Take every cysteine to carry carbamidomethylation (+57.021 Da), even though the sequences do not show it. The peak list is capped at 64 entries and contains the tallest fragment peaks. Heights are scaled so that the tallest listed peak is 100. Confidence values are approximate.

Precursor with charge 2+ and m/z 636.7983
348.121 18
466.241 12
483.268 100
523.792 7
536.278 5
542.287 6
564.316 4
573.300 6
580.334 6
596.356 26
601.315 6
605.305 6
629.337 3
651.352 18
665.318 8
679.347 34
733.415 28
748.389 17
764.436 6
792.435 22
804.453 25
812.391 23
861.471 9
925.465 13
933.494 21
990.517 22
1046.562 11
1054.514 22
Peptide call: AM[+15.9949]ELFEEM[+15.9949]LK (99%)
PTMs: oxidation on M2 and oxidation on M8 | Formula: C55H89N11O19S2 | Calculated mass: 1271.5778 Da | Mass error: +3.4 ppm | Intensity explained: 28% | Cleavages seen: 5 of 9 | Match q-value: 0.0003 | From protein: Pentatricopeptide repeat-containing protein At5g46580, chloroplastic (At5g46580, Q9LS25) | Protein positions: 451-460 | Taxon: Arabidopsis thaliana | Residues whose order the peaks leave open: A1-M2, E7-K10
Peak assignments:
348.121 18 [b3+]
466.241 12 [unassigned]
483.268 100 [unassigned]
523.792 7 [unassigned]
536.278 5 [y4+]
542.287 6 [unassigned]
564.316 4 [unassigned]
573.300 6 [unassigned]
580.334 6 [unassigned]
596.356 26 [unassigned]
601.315 6 [unassigned]
605.305 6 [unassigned]
629.337 3 [unassigned]
651.352 18 [unassigned]
665.318 8 [y5+]
679.347 34 [unassigned]
733.415 28 [unassigned]
748.389 17 [y6-CH4SO+]
764.436 6 [unassigned]
792.435 22 [unassigned]
804.453 25 [unassigned]
812.391 23 [y6+]
861.471 9 [y7-CH4SO+]
925.465 13 [y7+]
933.494 21 [unassigned]
990.517 22 [y8-CH4SO+]
1046.562 11 [unassigned]
1054.514 22 [y8+]

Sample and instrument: The material is from Arabidopsis thaliana. Sample conditions: strain: Col-0; time: 2.5 weeks growth; medium: soil, 16 hour photoperiod. Proteins were cut into peptides with trypsin. MS instrument: Q Exactive.